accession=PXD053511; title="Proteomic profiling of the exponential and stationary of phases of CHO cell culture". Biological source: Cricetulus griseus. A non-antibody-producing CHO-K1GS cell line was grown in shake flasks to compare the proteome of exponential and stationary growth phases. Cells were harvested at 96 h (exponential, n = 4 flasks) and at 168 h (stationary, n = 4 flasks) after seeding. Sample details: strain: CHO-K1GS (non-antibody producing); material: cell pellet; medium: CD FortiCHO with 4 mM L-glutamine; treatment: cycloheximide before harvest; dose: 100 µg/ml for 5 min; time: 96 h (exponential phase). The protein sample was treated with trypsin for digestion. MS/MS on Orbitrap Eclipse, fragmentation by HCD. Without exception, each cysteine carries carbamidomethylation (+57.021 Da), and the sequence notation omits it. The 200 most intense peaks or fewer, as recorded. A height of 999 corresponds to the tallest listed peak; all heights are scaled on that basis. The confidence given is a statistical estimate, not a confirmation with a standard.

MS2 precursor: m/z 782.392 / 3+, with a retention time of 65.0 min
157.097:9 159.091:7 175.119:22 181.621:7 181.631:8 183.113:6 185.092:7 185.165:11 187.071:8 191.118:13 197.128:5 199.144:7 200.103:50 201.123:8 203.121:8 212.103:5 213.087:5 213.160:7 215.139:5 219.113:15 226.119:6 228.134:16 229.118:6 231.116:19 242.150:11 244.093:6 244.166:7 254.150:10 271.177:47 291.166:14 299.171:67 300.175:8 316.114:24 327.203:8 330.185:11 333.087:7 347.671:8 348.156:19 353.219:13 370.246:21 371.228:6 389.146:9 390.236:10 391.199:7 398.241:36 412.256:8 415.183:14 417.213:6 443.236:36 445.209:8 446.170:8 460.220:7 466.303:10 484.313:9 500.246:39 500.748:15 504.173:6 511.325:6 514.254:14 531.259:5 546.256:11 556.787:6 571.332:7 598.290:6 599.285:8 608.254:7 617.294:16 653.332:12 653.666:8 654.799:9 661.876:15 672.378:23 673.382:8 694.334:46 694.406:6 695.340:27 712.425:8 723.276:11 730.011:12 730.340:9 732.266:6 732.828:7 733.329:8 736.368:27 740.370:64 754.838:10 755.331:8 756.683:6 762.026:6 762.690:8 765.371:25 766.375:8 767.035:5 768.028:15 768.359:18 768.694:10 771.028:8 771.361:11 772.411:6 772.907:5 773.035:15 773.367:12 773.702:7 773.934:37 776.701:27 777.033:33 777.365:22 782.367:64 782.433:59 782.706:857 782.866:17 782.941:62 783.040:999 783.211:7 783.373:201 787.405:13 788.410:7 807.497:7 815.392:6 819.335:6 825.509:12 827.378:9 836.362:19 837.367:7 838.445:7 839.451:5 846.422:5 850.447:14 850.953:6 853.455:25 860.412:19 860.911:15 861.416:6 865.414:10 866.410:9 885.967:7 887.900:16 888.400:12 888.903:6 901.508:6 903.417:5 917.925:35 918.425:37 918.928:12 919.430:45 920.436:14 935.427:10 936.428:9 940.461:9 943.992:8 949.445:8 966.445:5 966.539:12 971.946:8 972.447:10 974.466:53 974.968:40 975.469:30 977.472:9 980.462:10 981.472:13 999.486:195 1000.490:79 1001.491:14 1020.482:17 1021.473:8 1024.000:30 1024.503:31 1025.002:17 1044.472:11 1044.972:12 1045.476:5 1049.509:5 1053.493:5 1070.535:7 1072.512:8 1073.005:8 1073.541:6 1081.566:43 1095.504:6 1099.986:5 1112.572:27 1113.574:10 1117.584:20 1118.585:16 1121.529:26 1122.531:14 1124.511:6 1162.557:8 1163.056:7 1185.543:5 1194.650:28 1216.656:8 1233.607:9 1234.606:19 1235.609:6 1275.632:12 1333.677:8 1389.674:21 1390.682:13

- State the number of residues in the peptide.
  Residues: 22.

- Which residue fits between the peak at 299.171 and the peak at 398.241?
  Measured gap 99.070 versus residue mass 99.068: a match to valine (V).

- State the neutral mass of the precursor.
  2344.154 Da, from (m/z − 1.00728) × 3.

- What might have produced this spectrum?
  - AGAVVIDCGINYIPDDTKPNGR	very strong, 99%

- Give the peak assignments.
  999.49 -> y9 | 1000.49 -> y9+i | 299.17 -> b4 | 974.47 -> y17(2+) | 200.10 -> b3 | 271.18 -> a4 | 974.97 -> y17(2+)+i | 500.25 -> y9(2+) | 918.43 -> y16(2+)+i | 443.24 -> y4 | 398.24 -> b5 | 917.93 -> y16(2+) | 1024.50 -> y18(2+)+i | 975.47 -> y17(2+)+2i | 1024.00 -> y18(2+) | 1112.57 -> y10 | 672.38 -> y6 | 175.12 -> y1 | 370.25 -> a5 | 1389.67 -> y12 | 860.41 -> y15(2+) | 1025.00 -> y18(2+)+2i | 228.13 -> GAV internal | 860.91 -> y15(2+)+i | 500.75 -> y9(2+)+i | 1001.49 -> y9+2i | 787.41 -> y7 | 1390.68 -> y12+i | 981.47 -> y9-18 | 1275.63 -> y11 | 918.93 -> y16(2+)+2i | 1113.57 -> y10+i | 389.15 -> IDC internal | 300.18 -> b4+i | 327.20 -> TKP internal | 673.38 -> y6+i | 446.17 -> IDCG internal | 788.41 -> y7+i | 333.09 -> DCG internal | 391.20 -> INY internal | 1070.54 -> b11 | 571.33 -> y5 | 1073.54 -> y19(2+) | 556.79 -> y10(2+) | 861.42 -> y15(2+)+2i | 511.33 -> b6 | 1053.49 -> b11-17

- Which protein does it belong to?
  C-1-tetrahydrofolate synthase, cytoplasmic (H671_5g14786, A0A061HZ51), residues 229 to 250 (shared; other genes: 2).